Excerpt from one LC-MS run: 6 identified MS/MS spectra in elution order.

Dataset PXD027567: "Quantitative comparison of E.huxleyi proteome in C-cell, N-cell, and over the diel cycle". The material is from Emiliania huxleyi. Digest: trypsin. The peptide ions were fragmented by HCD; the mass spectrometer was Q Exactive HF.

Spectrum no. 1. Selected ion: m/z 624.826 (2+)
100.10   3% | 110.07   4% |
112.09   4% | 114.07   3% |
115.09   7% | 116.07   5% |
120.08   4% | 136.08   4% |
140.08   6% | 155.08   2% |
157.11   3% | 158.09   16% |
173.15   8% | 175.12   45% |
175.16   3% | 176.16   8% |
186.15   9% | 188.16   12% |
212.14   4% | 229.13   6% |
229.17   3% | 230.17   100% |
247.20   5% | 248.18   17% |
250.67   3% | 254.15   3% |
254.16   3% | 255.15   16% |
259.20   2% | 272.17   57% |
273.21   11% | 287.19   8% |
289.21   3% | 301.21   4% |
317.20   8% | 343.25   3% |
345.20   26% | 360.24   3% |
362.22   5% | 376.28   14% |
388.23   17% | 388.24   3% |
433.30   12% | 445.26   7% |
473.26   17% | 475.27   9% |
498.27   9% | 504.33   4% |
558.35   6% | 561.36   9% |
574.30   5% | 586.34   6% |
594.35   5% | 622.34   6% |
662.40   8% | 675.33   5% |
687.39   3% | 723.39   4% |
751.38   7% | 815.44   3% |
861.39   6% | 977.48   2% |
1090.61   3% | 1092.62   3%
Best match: [TMT6plex]-SASFEPEPR
Certainty: 0.99
Mods: a TMT 6/10/11-plex tag on the N-terminus
Cleavages seen: 7 of 8
Neutral mass: 1247.637 Da
Order not fixed by the main ion series: P6-E7
Labelled peaks:
100.10   3% unknown | 110.07   4% unknown |
112.09   4% R-NH3 immonium | 114.07   3% unknown |
115.09   7% unknown | 116.07   5% unknown |
120.08   4% F immonium | 136.08   4% unknown |
140.08   6% unknown | 155.08   2% unknown |
157.11   3% y1-H2O | 158.09   16% y1-NH3 |
173.15   8% unknown | 175.12   45% y1 |
175.16   3% unknown | 176.16   8% unknown |
186.15   9% unknown | 188.16   12% unknown |
212.14   4% unknown | 229.13   6% unknown |
229.17   3% unknown | 230.17   100% whole tag |
247.20   5% unknown | 248.18   17% unknown |
250.67   3% unknown | 254.15   3% unknown |
254.16   3% y2-H2O | 255.15   16% y2-NH3 |
259.20   2% unknown | 272.17   57% y2 |
273.21   11% unknown | 287.19   8% unknown |
289.21   3% a1 | 301.21   4% unknown |
317.20   8% b1 | 343.25   3% unknown |
345.20   26% unknown | 360.24   3% a2 |
362.22   5% unknown | 376.28   14% unknown |
388.23   17% unknown | 388.24   3% b2 |
433.30   12% unknown | 445.26   7% unknown |
473.26   17% unknown | 475.27   9% b3 |
498.27   9% y4 | 504.33   4% unknown |
558.35   6% unknown | 561.36   9% unknown |
574.30   5% unknown | 586.34   6% unknown |
594.35   5% a4 | 622.34   6% b4 |
662.40   8% unknown | 675.33   5% unknown |
687.39   3% unknown | 723.39   4% a5 |
751.38   7% b5 | 815.44   3% unknown |
861.39   6% unknown | 977.48   2% b7 |
1090.61   3% unknown | 1092.62   3% unknown

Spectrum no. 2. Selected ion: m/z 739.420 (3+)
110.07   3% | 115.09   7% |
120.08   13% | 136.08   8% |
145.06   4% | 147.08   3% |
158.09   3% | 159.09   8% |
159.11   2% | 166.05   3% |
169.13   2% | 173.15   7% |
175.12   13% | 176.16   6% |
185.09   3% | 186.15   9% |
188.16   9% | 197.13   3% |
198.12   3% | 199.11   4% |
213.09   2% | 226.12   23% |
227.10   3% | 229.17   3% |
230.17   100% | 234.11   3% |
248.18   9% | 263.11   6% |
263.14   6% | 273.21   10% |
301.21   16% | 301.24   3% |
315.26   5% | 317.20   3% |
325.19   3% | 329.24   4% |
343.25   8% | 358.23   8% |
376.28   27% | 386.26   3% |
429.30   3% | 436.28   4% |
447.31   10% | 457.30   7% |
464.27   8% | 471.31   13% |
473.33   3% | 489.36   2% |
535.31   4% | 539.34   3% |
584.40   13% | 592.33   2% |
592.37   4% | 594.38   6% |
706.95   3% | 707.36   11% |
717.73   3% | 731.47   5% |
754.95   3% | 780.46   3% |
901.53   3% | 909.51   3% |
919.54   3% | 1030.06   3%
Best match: [TMT6plex]-AYAGDLK[TMT6plex]EEWFAK[TMT6plex] with an M+1 precursor
Certainty: 0.99
Mods: a TMT 6/10/11-plex tag on the N-terminus, a TMT 6/10/11-plex tag on K7 and a TMT 6/10/11-plex tag on K13
Cleavages seen: 10 of 12
Neutral mass: 2215.238 Da (M+1 peak)
Order not fixed by the main ion series: L6-E8
Labelled peaks:
110.07   3% unknown | 115.09   7% unknown |
120.08   13% F immonium | 136.08   8% Y immonium |
145.06   4% unknown | 147.08   3% unknown |
158.09   3% unknown | 159.09   8% W immonium |
159.11   2% unknown | 166.05   3% unknown |
169.13   2% unknown | 173.15   7% unknown |
175.12   13% unknown | 176.16   6% unknown |
185.09   3% unknown | 186.15   9% unknown |
188.16   9% unknown | 197.13   3% unknown |
198.12   3% unknown | 199.11   4% unknown |
213.09   2% unknown | 226.12   23% unknown |
227.10   3% unknown | 229.17   3% unknown |
230.17   100% whole tag | 234.11   3% unknown |
248.18   9% unknown | 263.11   6% unknown |
263.14   6% unknown | 273.21   10% a1 |
301.21   16% b1 | 301.24   3% unknown |
315.26   5% unknown | 317.20   3% unknown |
325.19   3% unknown | 329.24   4% unknown |
343.25   8% unknown | 358.23   8% unknown |
376.28   27% y1 | 386.26   3% unknown |
429.30   3% y2-H2O | 436.28   4% a2 |
447.31   10% y2 | 457.30   7% unknown |
464.27   8% b2 | 471.31   13% unknown |
473.33   3% unknown | 489.36   2% unknown |
535.31   4% b3 | 539.34   3% unknown |
584.40   13% unknown | 592.33   2% b4 |
592.37   4% unknown | 594.38   6% y3 |
706.95   3% unknown | 707.36   11% b5 |
717.73   3% unknown | 731.47   5% unknown |
754.95   3% y8++ | 780.46   3% y4 |
901.53   3% unknown | 909.51   3% y5 |
919.54   3% unknown | 1030.06   3% unknown

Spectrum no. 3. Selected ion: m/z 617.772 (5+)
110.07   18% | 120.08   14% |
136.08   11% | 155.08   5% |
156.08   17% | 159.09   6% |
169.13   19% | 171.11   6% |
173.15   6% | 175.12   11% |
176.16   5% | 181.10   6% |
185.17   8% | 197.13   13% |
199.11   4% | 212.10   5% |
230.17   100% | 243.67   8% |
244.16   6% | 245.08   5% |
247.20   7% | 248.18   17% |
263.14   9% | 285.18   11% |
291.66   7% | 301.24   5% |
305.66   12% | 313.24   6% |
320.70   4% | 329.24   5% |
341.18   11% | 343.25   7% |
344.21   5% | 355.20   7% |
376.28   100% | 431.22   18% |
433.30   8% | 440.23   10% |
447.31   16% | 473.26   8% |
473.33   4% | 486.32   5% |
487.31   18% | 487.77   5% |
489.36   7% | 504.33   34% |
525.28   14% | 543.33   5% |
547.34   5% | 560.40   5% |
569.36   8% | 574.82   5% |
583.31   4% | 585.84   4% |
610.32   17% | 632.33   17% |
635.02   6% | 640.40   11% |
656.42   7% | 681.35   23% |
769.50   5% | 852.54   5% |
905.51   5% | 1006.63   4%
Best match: [TMT6plex]-NEHAPTIGVDPNK[TMT6plex]APVIGVVLQK[TMT6plex] with an M+1 precursor
Certainty: 0.99
Mods: a TMT 6/10/11-plex tag on the N-terminus, a TMT 6/10/11-plex tag on K13 and a TMT 6/10/11-plex tag on K23
Cleavages seen: 11 of 22
Neutral mass: 3083.824 Da (M+1 peak)
Order not fixed by the main ion series: P5-T6, I7-G8, P11-A14, P15-L21
Labelled peaks:
110.07   18% H immonium | 120.08   14% unknown |
136.08   11% unknown | 155.08   5% unknown |
156.08   17% unknown | 159.09   6% unknown |
169.13   19% int(PV-CO) | 171.11   6% int(IG) |
173.15   6% unknown | 175.12   11% unknown |
176.16   5% unknown | 181.10   6% int(PT-H2O) |
185.17   8% unknown | 197.13   13% int(PV) |
199.11   4% int(PT) | 212.10   5% int(PN) |
230.17   100% whole tag | 243.67   8% unknown |
244.16   6% y2-NH3++ | 245.08   5% unknown |
247.20   7% unknown | 248.18   17% unknown |
263.14   9% unknown | 285.18   11% unknown |
291.66   7% unknown | 301.24   5% unknown |
305.66   12% b3++ | 313.24   6% unknown |
320.70   4% unknown | 329.24   5% unknown |
341.18   11% b4++ | 343.25   7% unknown |
344.21   5% b1 | 355.20   7% unknown |
376.28   100% y1 | 431.22   18% b6-H2O++ |
433.30   8% unknown | 440.23   10% b6++ |
447.31   16% unknown | 473.26   8% b2 |
473.33   4% unknown | 486.32   5% y2-H2O |
487.31   18% y2-NH3 | 487.77   5% b7-H2O++ |
489.36   7% unknown | 504.33   34% y2 |
525.28   14% b8++ | 543.33   5% unknown |
547.34   5% unknown | 560.40   5% unknown |
569.36   8% int(PNK[TMT6plex]) | 574.82   5% b9++ |
583.31   4% int(PTIGVD) | 585.84   4% unknown |
610.32   17% b3 | 632.33   17% b10++ |
635.02   6% b14+++ | 640.40   11% int(PNK[TMT6plex]A) |
656.42   7% unknown | 681.35   23% b4 |
769.50   5% unknown | 852.54   5% unknown |
905.51   5% unknown | 1006.63   4% unknown

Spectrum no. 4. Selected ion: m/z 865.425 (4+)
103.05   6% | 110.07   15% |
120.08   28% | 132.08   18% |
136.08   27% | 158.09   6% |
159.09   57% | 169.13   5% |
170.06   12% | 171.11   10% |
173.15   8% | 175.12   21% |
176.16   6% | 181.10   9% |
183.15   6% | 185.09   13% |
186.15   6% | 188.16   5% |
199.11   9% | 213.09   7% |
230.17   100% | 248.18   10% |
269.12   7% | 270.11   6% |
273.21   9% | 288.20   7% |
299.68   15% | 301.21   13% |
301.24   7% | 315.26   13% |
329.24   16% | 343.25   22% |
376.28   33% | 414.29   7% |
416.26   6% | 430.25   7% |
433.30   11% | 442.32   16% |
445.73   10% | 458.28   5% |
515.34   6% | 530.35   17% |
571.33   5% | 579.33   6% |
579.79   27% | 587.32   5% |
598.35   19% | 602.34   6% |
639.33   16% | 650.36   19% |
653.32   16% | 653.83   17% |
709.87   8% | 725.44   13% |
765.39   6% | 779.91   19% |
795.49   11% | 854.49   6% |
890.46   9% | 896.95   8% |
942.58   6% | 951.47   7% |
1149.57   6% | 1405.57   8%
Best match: [TMT6plex]-RPDYEPGNFLGTSQWETTPTWDAYQLR with an M+1 precursor
Certainty: 0.99
Mods: a TMT 6/10/11-plex tag on the N-terminus
Cleavages seen: 13 of 26
Neutral mass: 3457.671 Da (M+1 peak)
Order not fixed by the main ion series: R1-D3, Y4-E5, P6-N8, G11-T18, P19-T20
Labelled peaks:
103.05   6% unknown | 110.07   15% unknown |
120.08   28% F immonium | 132.08   18% unknown |
136.08   27% Y immonium | 158.09   6% y1-NH3 |
159.09   57% W immonium | 169.13   5% unknown |
170.06   12% unknown | 171.11   10% unknown |
173.15   8% unknown | 175.12   21% y1 |
176.16   6% unknown | 181.10   9% unknown |
183.15   6% unknown | 185.09   13% unknown |
186.15   6% unknown | 188.16   5% unknown |
199.11   9% unknown | 213.09   7% unknown |
230.17   100% whole tag | 248.18   10% unknown |
269.12   7% int(PGN) | 270.11   6% unknown |
273.21   9% unknown | 288.20   7% y2 |
299.68   15% b3++ | 301.21   13% unknown |
301.24   7% unknown | 315.26   13% unknown |
329.24   16% unknown | 343.25   22% unknown |
376.28   33% unknown | 414.29   7% unknown |
416.26   6% y3 | 430.25   7% unknown |
433.30   11% unknown | 442.32   16% unknown |
445.73   10% b5++ | 458.28   5% unknown |
515.34   6% unknown | 530.35   17% unknown |
571.33   5% unknown | 579.33   6% y4 |
579.79   27% b8++ | 587.32   5% unknown |
598.35   19% b3 | 602.34   6% unknown |
639.33   16% unknown | 650.36   19% y5 |
653.32   16% b9++ | 653.83   17% b9++ 13C |
709.87   8% b10++ | 725.44   13% unknown |
765.39   6% y6 | 779.91   19% unknown |
795.49   11% unknown | 854.49   6% unknown |
890.46   9% b5 | 896.95   8% unknown |
942.58   6% unknown | 951.47   7% y7 |
1149.57   6% y9 | 1405.57   8% unknown

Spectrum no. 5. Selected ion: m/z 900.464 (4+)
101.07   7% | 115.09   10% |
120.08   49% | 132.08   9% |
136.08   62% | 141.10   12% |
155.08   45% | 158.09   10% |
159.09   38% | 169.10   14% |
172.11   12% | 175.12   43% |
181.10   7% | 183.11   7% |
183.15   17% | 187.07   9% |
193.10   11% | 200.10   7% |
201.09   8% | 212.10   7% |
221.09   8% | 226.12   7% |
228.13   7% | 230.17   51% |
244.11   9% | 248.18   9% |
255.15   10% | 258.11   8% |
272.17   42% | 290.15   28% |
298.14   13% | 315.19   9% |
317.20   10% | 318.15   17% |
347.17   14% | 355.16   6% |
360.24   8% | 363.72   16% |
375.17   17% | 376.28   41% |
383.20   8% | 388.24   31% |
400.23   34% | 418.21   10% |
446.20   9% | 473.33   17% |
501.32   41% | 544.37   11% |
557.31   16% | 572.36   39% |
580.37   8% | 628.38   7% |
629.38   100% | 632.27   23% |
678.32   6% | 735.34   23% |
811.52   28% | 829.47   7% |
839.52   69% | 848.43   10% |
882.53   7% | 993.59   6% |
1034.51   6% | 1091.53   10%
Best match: [TMT6plex]-SALAGPLPGYGAADPAEGEAAQVALGWIGYDQPR with an M+1 precursor
Certainty: 0.90
Mods: a TMT 6/10/11-plex tag on the N-terminus
Cleavages seen: 15 of 33
Neutral mass: 3597.827 Da (M+1 peak)
Order not fixed by the main ion series: P6-L7, P8-G9, Y10-L25, Y30-D31
Labelled peaks:
101.07   7% Q immonium | 115.09   10% unknown |
120.08   49% unknown | 132.08   9% unknown |
136.08   62% Y immonium | 141.10   12% int(PA-CO) |
155.08   45% int(GP) | 158.09   10% y1-NH3 |
159.09   38% W immonium | 169.10   14% int(PA) |
172.11   12% int(AQ-CO) | 175.12   43% y1 |
181.10   7% unknown | 183.11   7% unknown |
183.15   17% unknown | 187.07   9% int(AD) |
193.10   11% int(GY-CO) | 200.10   7% int(AQ) |
201.09   8% int(AE) | 212.10   7% unknown |
221.09   8% int(GY) | 226.12   7% int(QP) |
228.13   7% int(QV) | 230.17   51% whole tag |
244.11   9% int(GW) | 248.18   9% unknown |
255.15   10% y2-NH3 | 258.11   8% int(AAD) |
272.17   42% y2 | 290.15   28% unknown |
298.14   13% int(PAE) | 315.19   9% unknown |
317.20   10% b1 | 318.15   17% int(PGY) |
347.17   14% unknown | 355.16   6% int(AADP) |
360.24   8% a2 | 363.72   16% unknown |
375.17   17% int(PGYG) | 376.28   41% unknown |
383.20   8% y3-NH3 | 388.24   31% b2 |
400.23   34% y3 | 418.21   10% unknown |
446.20   9% int(PGYGA) | 473.33   17% a3 |
501.32   41% b3 | 544.37   11% a4 |
557.31   16% unknown | 572.36   39% b4 |
580.37   8% unknown | 628.38   7% unknown |
629.38   100% b5 | 632.27   23% unknown |
678.32   6% y5 | 735.34   23% y6 |
811.52   28% a7 | 829.47   7% unknown |
839.52   69% b7 | 848.43   10% y7 |
882.53   7% unknown | 993.59   6% b9 |
1034.51   6% y8 | 1091.53   10% y9

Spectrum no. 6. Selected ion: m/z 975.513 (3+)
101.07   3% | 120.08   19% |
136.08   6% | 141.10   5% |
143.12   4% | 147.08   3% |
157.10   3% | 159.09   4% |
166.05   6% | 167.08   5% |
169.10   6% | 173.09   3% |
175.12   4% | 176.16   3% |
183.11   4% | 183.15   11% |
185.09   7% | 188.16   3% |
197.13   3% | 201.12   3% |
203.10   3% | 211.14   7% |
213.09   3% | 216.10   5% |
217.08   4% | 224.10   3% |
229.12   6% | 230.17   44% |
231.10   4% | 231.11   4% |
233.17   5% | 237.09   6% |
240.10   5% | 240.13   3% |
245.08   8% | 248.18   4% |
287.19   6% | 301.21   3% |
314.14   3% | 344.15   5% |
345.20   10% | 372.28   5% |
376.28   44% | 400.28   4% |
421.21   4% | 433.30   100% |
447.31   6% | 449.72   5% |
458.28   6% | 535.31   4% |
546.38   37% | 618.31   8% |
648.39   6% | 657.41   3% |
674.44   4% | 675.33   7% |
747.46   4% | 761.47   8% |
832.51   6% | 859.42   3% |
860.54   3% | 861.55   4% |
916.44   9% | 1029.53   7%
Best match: [TMT6plex]-DLC[Carbamidomethyl]GPSGLTTEQFIDEVASQIGK[TMT6plex] with an M+1 precursor
Certainty: 0.99
Mods: a TMT 6/10/11-plex tag on the N-terminus, carbamidomethylation on C3 and a TMT 6/10/11-plex tag on K23
Cleavages seen: 13 of 22
Neutral mass: 2923.517 Da (M+1 peak)
Order not fixed by the main ion series: P5-S6, T9-V17
Labelled peaks:
101.07   3% Q immonium | 120.08   19% F immonium |
136.08   6% unknown | 141.10   5% unknown |
143.12   4% unknown | 147.08   3% unknown |
157.10   3% int(PS-CO) | 159.09   4% unknown |
166.05   6% unknown | 167.08   5% int(PS-H2O) |
169.10   6% unknown | 173.09   3% unknown |
175.12   4% unknown | 176.16   3% unknown |
183.11   4% unknown | 183.15   11% unknown |
185.09   7% int(PS) | 188.16   3% unknown |
197.13   3% unknown | 201.12   3% int(ID-CO) |
203.10   3% int(TT) | 211.14   7% unknown |
213.09   3% int(TE-H2O) | 216.10   5% int(SQ) |
217.08   4% int(DE-CO) | 224.10   3% unknown |
229.12   6% int(ID) | 230.17   44% whole tag |
231.10   4% int(TE) | 231.11   4% unknown |
233.17   5% unknown | 237.09   6% unknown |
240.10   5% unknown | 240.13   3% unknown |
245.08   8% int(DE) | 248.18   4% unknown |
287.19   6% unknown | 301.21   3% unknown |
314.14   3% unknown | 344.15   5% int(DEV) |
345.20   10% b1 | 372.28   5% unknown |
376.28   44% y1 | 400.28   4% unknown |
421.21   4% unknown | 433.30   100% y2 |
447.31   6% unknown | 449.72   5% unknown |
458.28   6% b2 | 535.31   4% unknown |
546.38   37% y3 | 618.31   8% b3 |
648.39   6% unknown | 657.41   3% y4-NH3 |
674.44   4% y4 | 675.33   7% b4 |
747.46   4% unknown | 761.47   8% y5 |
832.51   6% y6 | 859.42   3% b6 |
860.54   3% unknown | 861.55   4% unknown |
916.44   9% b7 | 1029.53   7% b8